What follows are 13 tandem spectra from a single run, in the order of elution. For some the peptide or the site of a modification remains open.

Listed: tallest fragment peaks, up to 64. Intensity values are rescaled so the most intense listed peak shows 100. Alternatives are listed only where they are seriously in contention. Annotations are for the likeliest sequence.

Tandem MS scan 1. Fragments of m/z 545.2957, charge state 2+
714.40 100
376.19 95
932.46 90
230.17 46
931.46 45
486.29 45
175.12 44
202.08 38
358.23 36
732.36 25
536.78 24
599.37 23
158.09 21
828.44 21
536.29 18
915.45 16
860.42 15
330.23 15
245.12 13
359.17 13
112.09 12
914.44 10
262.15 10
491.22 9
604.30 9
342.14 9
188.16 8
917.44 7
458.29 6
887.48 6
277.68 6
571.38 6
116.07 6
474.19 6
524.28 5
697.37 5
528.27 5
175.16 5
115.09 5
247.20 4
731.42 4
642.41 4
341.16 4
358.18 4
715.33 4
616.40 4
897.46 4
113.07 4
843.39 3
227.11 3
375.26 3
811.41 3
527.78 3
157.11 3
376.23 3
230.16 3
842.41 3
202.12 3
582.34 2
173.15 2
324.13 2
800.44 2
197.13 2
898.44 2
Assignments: 175.12 [y1 +R], 262.15 [y2 +S], 376.19 [y3 +N], 491.22 [y4 +D], 604.30 [y5 +L], 732.36 [y6 +Q], 358.23 [b1 +[+229.1629]-Q], 486.29 [b2 +Q], 599.37 [b3 +L], 714.40 [b4 +D], 828.44 [b5 +N], 157.11 [y1-H2O], 158.09 [y1-NH3], 245.12 [y2-NH3], 358.18 [y3-H2O], 359.17 [y3-NH3], 474.19 [y4-NH3], 715.33 [y6-NH3], 582.34 [b3-NH3], 697.37 [b4-NH3], 811.41 [b5-NH3], 897.46 [b6-H2O], 898.44 [b6-NH3], 330.23 [a1], 458.29 [a2], 571.38 [a3], 800.44 [a5], 536.29 [precursor-H2O++], 536.78 [precursor-NH3++], 112.09 [imm(R-NH3)], 230.17 [tag ion]
Likeliest peptide: [+229.1629]-QQLDNSR
Confidence: 95%
Modified residues: a TMT 6/10/11-plex tag on the N-terminus; Formula: C41[13C]4H77N14[15N]O16; Mass error: -0.8 ppm; Cleavages seen: 6 of 6

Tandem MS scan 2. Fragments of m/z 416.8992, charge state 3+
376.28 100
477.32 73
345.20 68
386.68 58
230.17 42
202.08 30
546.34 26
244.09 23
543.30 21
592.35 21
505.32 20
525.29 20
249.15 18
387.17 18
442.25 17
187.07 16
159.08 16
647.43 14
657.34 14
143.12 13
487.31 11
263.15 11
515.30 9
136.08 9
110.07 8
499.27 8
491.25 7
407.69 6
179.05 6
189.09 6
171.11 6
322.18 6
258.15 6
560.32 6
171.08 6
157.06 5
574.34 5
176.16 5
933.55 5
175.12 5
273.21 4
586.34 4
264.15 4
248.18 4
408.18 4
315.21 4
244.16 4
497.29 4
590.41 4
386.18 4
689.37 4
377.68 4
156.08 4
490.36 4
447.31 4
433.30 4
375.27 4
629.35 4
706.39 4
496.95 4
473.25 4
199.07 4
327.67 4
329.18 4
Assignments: 376.28 [y1 +K[+229.1629]], 505.32 [y2 +E], 592.35 [y3 +S], 706.39 [y4 +N], 345.20 [b1 +[+229.1629]-D], 442.25 [b2 +P], 543.30 [b3 +T], 657.34 [b4 +N], 487.31 [y2-H2O], 244.16 [y2-H2O++], 574.34 [y3-H2O], 689.37 [y4-NH3], 525.29 [b3-H2O], 515.30 [a3], 629.35 [a4], 230.17 [tag ion]
Likeliest peptide: [+229.1629]-DPTNSEK[+229.1629]
Confidence: 95%
Modified residues: a TMT 6/10/11-plex tag on the N-terminus and a TMT 6/10/11-plex tag on K7; Formula: C47[13C]8H91N11[15N]2O19; Mass error: -0.4 ppm; Cleavages seen: 6 of 6

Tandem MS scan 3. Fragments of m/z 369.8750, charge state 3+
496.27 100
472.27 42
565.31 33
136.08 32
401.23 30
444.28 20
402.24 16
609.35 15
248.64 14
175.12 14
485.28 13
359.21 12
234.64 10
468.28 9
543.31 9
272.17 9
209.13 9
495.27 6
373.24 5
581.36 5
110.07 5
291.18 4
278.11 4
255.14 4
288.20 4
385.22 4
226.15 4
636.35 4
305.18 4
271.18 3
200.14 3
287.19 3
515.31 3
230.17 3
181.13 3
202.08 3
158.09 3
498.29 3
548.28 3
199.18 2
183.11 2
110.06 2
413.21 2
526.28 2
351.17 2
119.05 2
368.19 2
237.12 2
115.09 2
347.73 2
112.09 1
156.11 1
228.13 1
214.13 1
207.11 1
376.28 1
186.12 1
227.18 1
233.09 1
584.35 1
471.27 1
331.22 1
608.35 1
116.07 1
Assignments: 175.12 [y1 +R], 288.20 [y2 +L], 402.24 [y3 +N], 565.31 [y4 +Y], 636.35 [y5 +A], 287.19 [b1 +[+229.1629]-G], 401.23 [b2 +N], 472.27 [b3 +A], 543.31 [b4 +A], 158.09 [y1-NH3], 271.18 [y2-NH3], 385.22 [y3-NH3], 548.28 [y4-NH3], 526.28 [b4-NH3], 373.24 [a2], 444.28 [a3], 515.31 [a4], 200.14 [int NL-CO], 228.13 [int NL], 278.11 [int YN], 112.09 [imm(R-NH3)], 136.08 [imm(Y)], 230.17 [tag ion]
Likeliest peptide: [+229.1629]-GNAAYNLR
Confidence: 99%
Modified residues: a TMT 6/10/11-plex tag on the N-terminus; Formula: C45[13C]4H79N14[15N]O14; Mass error: -0.3 ppm; Cleavages seen: 7 of 7

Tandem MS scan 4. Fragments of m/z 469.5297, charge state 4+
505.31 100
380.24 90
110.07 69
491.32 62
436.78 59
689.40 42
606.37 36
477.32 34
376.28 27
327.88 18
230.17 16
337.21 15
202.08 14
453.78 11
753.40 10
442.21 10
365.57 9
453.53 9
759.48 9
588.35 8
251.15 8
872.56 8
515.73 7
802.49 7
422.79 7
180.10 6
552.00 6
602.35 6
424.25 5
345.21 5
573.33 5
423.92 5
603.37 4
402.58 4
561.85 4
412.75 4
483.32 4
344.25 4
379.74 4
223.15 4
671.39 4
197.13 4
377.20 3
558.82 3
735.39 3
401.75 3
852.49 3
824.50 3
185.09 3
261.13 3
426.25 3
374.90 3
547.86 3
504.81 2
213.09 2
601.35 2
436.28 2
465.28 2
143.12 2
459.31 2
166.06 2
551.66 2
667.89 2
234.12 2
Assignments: 376.28 [y1 +K[+229.1629]], 477.32 [y2 +T], 606.37 [y3 +E], 753.40 [y4 +M[+15.9949]], 377.20 [y4++], 558.82 [y7++ +LHI], 759.48 [b3 +[+229.1629]-K[+229.1629]GD], 380.24 [b3++], 872.56 [b4 +L], 436.78 [b4++], 505.31 [b5++ +H], 337.21 [b5+++], 561.85 [b6++ +I], 374.90 [b6+++], 423.92 [b7+++ +M[+15.9949]], 459.31 [y2-H2O], 588.35 [y3-H2O], 689.40 [y4-CH4SO], 735.39 [y4-H2O], 345.21 [y4-CH4SO++], 802.49 [y5-CH4SO], 453.53 [precursor-CH4SO++++], 465.28 [precursor-NH3++++], 223.15 [int LH-CO], 251.15 [int LH], 261.13 [int IM[+15.9949]], 110.07 [imm(H)], 230.17 [tag ion], 424.25 [b7+++ M+1], 453.78 [precursor-CH4SO++++ M+1]
Likeliest peptide: [+229.1629]-K[+229.1629]GDLHIM[+15.9949]ETK[+229.1629]
Confidence: 95%
Modified residues: a TMT 6/10/11-plex tag on the N-terminus, a TMT 6/10/11-plex tag on K1, oxidation on M7 and a TMT 6/10/11-plex tag on K10; Formula: C74[13C]12H146N17[15N]3O23S; Mass error: -0.4 ppm; Cleavages seen: 7 of 9

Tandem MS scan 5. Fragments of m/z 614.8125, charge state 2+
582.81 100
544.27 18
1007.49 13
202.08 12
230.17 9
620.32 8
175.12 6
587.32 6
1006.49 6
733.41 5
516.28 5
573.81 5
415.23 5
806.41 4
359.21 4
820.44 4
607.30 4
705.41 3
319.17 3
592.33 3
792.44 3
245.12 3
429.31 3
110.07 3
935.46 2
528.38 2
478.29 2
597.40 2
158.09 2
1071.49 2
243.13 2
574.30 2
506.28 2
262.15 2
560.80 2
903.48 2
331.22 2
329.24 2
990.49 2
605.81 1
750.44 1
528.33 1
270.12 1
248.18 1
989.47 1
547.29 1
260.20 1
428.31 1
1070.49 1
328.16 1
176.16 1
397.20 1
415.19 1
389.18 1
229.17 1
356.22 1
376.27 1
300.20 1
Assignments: 175.12 [y1 +R], 262.15 [y2 +S], 359.21 [b1 +[+229.1629]-E], 506.28 [b2 +F], 620.32 [b3 +N], 733.41 [b4 +I], 820.44 [b5 +S], 158.09 [y1-NH3], 245.12 [y2-NH3], 806.41 [y7-CH4SO], 903.48 [b6-CH4SO], 331.22 [a1], 478.29 [a2], 592.33 [a3], 705.41 [a4], 792.44 [a5], 582.81 [precursor-CH4SO++], 605.81 [precursor-H2O++], 230.17 [tag ion]
Likeliest peptide: [+229.1629]-EFNISM[+15.9949]SR
Confidence: 95%
Modified residues: a TMT 6/10/11-plex tag on the N-terminus and oxidation on M6; Formula: C49[13C]4H86N13[15N]O17S; Mass error: -1.3 ppm; Cleavages seen: 7 of 7

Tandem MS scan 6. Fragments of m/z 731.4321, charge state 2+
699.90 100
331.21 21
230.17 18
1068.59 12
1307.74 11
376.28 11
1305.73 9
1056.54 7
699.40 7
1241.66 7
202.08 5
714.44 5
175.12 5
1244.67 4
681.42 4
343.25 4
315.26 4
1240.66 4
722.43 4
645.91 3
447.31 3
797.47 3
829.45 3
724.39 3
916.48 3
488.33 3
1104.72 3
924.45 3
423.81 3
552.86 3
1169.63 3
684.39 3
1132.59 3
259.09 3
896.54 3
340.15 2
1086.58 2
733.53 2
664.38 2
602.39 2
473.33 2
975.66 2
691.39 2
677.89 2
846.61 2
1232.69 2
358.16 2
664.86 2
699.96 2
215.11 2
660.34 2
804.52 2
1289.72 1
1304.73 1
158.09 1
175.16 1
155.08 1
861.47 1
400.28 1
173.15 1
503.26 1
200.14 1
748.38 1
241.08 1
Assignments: none
Likeliest peptide: none found

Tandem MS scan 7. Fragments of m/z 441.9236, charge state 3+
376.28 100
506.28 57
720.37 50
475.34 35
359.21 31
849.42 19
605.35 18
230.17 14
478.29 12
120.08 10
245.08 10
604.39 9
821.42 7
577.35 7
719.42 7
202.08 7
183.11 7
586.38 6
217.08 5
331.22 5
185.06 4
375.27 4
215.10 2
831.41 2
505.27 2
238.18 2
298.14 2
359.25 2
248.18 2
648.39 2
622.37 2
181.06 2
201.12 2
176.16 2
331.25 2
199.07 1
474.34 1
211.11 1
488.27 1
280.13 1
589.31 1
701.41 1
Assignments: 376.28 [y1 +K[+229.1629]], 475.34 [y2 +V], 238.18 [y2++], 604.39 [y3 +E], 719.42 [y4 +D], 359.21 [b1 +[+229.1629]-E], 506.28 [b2 +F], 605.35 [b3 +V], 720.37 [b4 +D], 849.42 [b5 +E], 359.25 [y1-NH3], 586.38 [y3-H2O], 701.41 [y4-H2O], 488.27 [b2-H2O], 831.41 [b5-H2O], 331.22 [a1], 478.29 [a2], 577.35 [a3], 821.42 [a5], 215.10 [int VD], 217.08 [int DE-CO], 245.08 [int DE], 120.08 [imm(F)], 230.17 [tag ion]
Likeliest peptide: [+229.1629]-EFVDEVK[+229.1629]
Confidence: 95%
Modified residues: a TMT 6/10/11-plex tag on the N-terminus and a TMT 6/10/11-plex tag on K7; Formula: C55[13C]8H100N10[15N]2O18; Mass error: +0.2 ppm; Cleavages seen: 6 of 6

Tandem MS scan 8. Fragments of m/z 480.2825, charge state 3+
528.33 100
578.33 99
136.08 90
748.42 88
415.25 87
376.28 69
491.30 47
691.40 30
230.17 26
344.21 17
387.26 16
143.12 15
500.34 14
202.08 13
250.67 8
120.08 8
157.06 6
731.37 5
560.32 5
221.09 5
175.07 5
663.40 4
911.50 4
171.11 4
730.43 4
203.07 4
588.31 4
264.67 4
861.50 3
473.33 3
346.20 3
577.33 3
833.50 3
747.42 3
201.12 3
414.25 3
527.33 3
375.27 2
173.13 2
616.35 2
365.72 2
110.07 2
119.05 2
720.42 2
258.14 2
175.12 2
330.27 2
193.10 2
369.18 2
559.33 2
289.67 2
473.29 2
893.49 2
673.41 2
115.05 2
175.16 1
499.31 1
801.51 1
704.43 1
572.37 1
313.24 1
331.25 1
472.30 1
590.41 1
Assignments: 376.28 [y1 +K[+229.1629]], 491.30 [y2 +D], 578.33 [y3 +S], 289.67 [y3++], 911.50 [y6 +YGL], 344.21 [b1 +[+229.1629]-N], 415.25 [b2 +A], 528.33 [b3 +I], 691.40 [b4 +Y], 748.42 [b5 +G], 861.50 [b6 +L], 473.29 [y2-H2O], 560.32 [y3-H2O], 673.41 [y4-H2O], 730.43 [y5-H2O], 365.72 [y5-H2O++], 893.49 [y6-H2O], 387.26 [a2], 500.34 [a3], 663.40 [a4], 720.42 [a5], 833.50 [a6], 143.12 [int GL-CO], 171.11 [int GL], 173.13 [int LS-CO], 175.07 [int SD-CO], 193.10 [int YG-CO], 201.12 [int LS], 203.07 [int SD], 221.09 [int YG], 258.14 [int GLS], 136.08 [imm(Y)], 230.17 [tag ion]
Likeliest peptide: [+229.1629]-NAIYGLSDK[+229.1629]
Confidence: 98%
Modified residues: a TMT 6/10/11-plex tag on the N-terminus and a TMT 6/10/11-plex tag on K9; Formula: C59[13C]8H109N13[15N]2O19; Mass error: +1.6 ppm; Cleavages seen: 8 of 8

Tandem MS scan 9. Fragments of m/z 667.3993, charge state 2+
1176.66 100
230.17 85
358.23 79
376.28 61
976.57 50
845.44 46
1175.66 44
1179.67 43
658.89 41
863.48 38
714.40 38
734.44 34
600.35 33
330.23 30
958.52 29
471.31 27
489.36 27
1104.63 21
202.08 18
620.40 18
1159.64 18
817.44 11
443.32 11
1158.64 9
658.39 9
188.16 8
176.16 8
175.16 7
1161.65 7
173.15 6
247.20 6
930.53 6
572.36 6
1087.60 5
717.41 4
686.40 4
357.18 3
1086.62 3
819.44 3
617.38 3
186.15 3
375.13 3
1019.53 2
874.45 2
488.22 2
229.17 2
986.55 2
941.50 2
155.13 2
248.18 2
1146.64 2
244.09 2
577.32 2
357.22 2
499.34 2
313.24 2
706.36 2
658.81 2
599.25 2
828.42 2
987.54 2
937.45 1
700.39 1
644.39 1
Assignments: 376.28 [y1 +K[+229.1629]], 489.36 [y2 +I], 620.40 [y3 +M], 734.44 [y4 +N], 863.48 [y5 +E], 976.57 [y6 +I], 358.23 [b1 +[+229.1629]-Q], 471.31 [b2 +I], 600.35 [b3 +E], 714.40 [b4 +N], 845.44 [b5 +M], 958.52 [b6 +I], 717.41 [y4-NH3], 828.42 [b5-NH3], 941.50 [b6-NH3], 330.23 [a1], 443.32 [a2], 572.36 [a3], 686.40 [a4], 817.44 [a5], 930.53 [a6], 658.39 [precursor-H2O++], 658.89 [precursor-NH3++], 244.09 [int EN], 357.18 [int IEN], 375.13 [int ENM], 488.22 [int IENM], 230.17 [tag ion]
Likeliest peptide: [+229.1629]-QIENMIK[+229.1629]
Confidence: 95%
Modified residues: a TMT 6/10/11-plex tag on the N-terminus and a TMT 6/10/11-plex tag on K7; Formula: C53[13C]8H106N12[15N]2O16S; Mass error: -0.0 ppm; Cleavages seen: 6 of 6

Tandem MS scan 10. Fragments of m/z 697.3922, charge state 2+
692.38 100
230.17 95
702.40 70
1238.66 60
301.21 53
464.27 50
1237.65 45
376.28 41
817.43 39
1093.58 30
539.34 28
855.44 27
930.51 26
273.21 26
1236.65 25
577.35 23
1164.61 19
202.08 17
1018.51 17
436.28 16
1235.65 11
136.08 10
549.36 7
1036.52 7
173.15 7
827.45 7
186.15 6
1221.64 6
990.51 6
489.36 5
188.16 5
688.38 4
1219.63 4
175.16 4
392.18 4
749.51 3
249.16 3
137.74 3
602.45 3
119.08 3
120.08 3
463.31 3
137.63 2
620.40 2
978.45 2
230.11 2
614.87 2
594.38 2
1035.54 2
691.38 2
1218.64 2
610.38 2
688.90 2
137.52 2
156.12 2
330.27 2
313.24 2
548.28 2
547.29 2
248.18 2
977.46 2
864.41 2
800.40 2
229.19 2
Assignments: 376.28 [y1 +K[+229.1629]], 539.34 [y2 +Y], 702.40 [y3 +Y], 817.43 [y4 +D], 930.51 [y5 +I], 1093.58 [y6 +Y], 547.29 [y6++], 301.21 [b1 +[+229.1629]-A], 464.27 [b2 +Y], 577.35 [b3 +I], 692.38 [b4 +D], 855.44 [b5 +Y], 1018.51 [b6 +Y], 800.40 [y4-NH3], 273.21 [a1], 436.28 [a2], 549.36 [a3], 827.45 [a5], 990.51 [a6], 688.38 [precursor-H2O++], 392.18 [int YID], 136.08 [imm(Y)], 230.17 [tag ion]
Likeliest peptide: [+229.1629]-AYIDYYK[+229.1629]
Confidence: 90%
Modified residues: a TMT 6/10/11-plex tag on the N-terminus and a TMT 6/10/11-plex tag on K7; Formula: C62[13C]8H102N10[15N]2O17; Mass error: +0.3 ppm; Cleavages seen: 6 of 6

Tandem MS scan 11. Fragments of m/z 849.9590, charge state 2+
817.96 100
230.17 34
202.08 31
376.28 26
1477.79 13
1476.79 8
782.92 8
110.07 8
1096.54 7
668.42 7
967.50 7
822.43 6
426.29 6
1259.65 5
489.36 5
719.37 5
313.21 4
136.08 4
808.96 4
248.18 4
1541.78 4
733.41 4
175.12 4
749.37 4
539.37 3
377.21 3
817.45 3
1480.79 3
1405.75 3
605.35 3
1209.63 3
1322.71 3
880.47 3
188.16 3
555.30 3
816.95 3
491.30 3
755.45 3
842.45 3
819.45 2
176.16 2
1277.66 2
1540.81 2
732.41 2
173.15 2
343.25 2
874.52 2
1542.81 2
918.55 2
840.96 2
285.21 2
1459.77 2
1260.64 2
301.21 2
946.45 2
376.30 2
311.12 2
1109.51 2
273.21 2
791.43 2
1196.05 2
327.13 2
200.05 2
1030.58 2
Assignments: 376.28 [y1 +K[+229.1629]], 491.30 [y2 +D], 605.35 [y3 +N], 733.41 [y4 +Q], 880.47 [y5 +F], 967.50 [y6 +S], 1096.54 [y7 +E], 1209.63 [y8 +I], 1322.71 [y9 +L], 377.21 [b1 +[+229.1629]-M[+15.9949]], 732.41 [b4 +LIE], 819.45 [b5 +S], 426.29 [b2-CH4SO], 539.37 [b3-CH4SO], 668.42 [b4-CH4SO], 755.45 [b5-CH4SO], 1030.58 [b7-CH4SO], 1259.65 [b9-CH4SO], 817.96 [precursor-CH4SO++], 840.96 [precursor-H2O++], 230.17 [tag ion]
Likeliest peptide: [+229.1629]-M[+15.9949]LIESFQNDK[+229.1629]
Confidence: 99%
Modified residues: a TMT 6/10/11-plex tag on the N-terminus, oxidation on M1 and a TMT 6/10/11-plex tag on K10; Formula: C69[13C]8H125N15[15N]2O23S; Mass error: -1.7 ppm; Cleavages seen: 9 of 9

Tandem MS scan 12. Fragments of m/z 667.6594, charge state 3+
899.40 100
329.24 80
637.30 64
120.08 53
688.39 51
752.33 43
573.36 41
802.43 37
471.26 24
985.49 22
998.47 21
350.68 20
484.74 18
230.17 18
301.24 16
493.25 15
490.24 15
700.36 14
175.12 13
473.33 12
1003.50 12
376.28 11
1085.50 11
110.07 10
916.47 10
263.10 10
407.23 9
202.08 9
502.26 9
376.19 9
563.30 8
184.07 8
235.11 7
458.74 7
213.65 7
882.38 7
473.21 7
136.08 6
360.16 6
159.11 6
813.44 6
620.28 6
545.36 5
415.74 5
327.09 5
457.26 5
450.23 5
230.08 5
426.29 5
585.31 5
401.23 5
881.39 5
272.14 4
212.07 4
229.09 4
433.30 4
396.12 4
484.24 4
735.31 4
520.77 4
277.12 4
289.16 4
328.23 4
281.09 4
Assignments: 175.12 [y1 +R], 289.16 [y2 +N], 376.19 [y3 +S], 490.24 [y4 +N], 637.30 [y5 +F], 752.33 [y6 +D], 899.40 [y7 +F], 998.47 [y8 +V], 1085.50 [y9 +S], 329.24 [b1 +[+229.1629]-V], 426.29 [b2 +P], 573.36 [b3 +F], 688.39 [b4 +D], 802.43 [b5 +N], 916.47 [b6 +N], 1003.50 [b7 +S], 272.14 [y2-NH3], 473.21 [y4-NH3], 620.28 [y5-NH3], 735.31 [y6-NH3], 881.39 [y7-H2O], 882.38 [y7-NH3], 985.49 [b7-H2O], 301.24 [a1], 545.36 [a3], 229.09 [int NN], 230.08 [int DN], 235.11 [int FD-CO], 263.10 [int FD], 360.16 [int PFD], 120.08 [imm(F)], 230.17 [tag ion]
Likeliest peptide: [+229.1629]-VPFDNNSVFDFNSNR
Confidence: 99%
Modified residues: a TMT 6/10/11-plex tag on the N-terminus; Formula: C86[13C]4H130N23[15N]O28; Mass error: -1.4 ppm; Cleavages seen: 14 of 14

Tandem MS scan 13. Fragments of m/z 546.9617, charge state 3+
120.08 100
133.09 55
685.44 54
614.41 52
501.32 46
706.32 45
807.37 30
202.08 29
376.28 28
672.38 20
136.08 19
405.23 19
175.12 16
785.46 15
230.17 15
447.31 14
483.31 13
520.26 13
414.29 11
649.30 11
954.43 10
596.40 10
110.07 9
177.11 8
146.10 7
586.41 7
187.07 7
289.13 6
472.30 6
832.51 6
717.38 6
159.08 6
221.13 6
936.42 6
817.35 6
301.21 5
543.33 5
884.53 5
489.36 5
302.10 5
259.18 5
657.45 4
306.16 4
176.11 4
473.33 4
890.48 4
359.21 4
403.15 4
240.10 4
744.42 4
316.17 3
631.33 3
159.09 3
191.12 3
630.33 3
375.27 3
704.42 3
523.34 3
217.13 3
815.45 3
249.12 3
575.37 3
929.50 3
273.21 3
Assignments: 175.12 [y1 +R], 306.16 [y2 +M], 405.23 [y3 +V], 520.26 [y4 +D], 649.30 [y5 +E], 706.32 [y6 +G], 807.37 [y7 +T], 954.43 [y8 +F], 301.21 [b1 +[+229.1629]-A], 414.29 [b2 +L], 501.32 [b3 +S], 614.41 [b4 +L], 685.44 [b5 +A], 832.51 [b6 +F], 289.13 [y2-NH3], 936.42 [y8-H2O], 483.31 [b3-H2O], 596.40 [b4-H2O], 273.21 [a1], 473.33 [a3], 586.41 [a4], 657.45 [a5], 159.08 [int TG], 187.07 [int GE], 221.13 [int FT-CO], 249.12 [int FT], 302.10 [int GED], 403.15 [int TGED], 120.08 [imm(F)], 230.17 [tag ion]
Likeliest peptide: [+229.1629]-ALSLAFTGEDVMR
Confidence: 99%
Modified residues: a TMT 6/10/11-plex tag on the N-terminus; Formula: C69[13C]4H120N17[15N]O22S; Mass error: -1.0 ppm; Cleavages seen: 12 of 12

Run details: The sample originates from Chryseobacterium sp. P567. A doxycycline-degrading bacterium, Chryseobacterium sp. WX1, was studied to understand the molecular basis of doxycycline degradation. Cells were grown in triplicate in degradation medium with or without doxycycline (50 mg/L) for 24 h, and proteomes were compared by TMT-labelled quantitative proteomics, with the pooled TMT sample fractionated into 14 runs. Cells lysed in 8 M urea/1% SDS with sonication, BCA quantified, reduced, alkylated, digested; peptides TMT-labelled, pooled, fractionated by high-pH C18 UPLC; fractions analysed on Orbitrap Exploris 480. Recorded for this sample: strain: WX1; material: cells; time: 24 h; medium: doxycycline degradation medium. Protease: trypsin. MS2 spectra: HCD, acquired on Orbitrap Exploris 480.